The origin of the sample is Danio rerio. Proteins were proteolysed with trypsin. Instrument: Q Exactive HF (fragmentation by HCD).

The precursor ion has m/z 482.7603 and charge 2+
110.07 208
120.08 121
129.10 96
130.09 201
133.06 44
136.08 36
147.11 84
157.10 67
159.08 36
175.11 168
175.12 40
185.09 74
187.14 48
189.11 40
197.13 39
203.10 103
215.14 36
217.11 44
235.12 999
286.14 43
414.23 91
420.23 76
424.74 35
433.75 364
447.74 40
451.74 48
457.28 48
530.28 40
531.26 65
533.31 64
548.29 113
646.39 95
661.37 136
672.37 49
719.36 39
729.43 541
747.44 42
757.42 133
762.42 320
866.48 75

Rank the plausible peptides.
#1 TTTLQC[Carbamidomethyl]LK | secure

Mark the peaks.
y1-H2O (129.10) | y1-NH3 (130.09) | y1 (147.11) | a2 (175.11) | b2-H2O (185.09) | b2 (203.10) | b3-H2O (286.14) | y3 (420.23) | y4-H2O (530.28) | y4-NH3 (531.26) | y4 (548.29) | y5 (661.37) | y6 (762.42)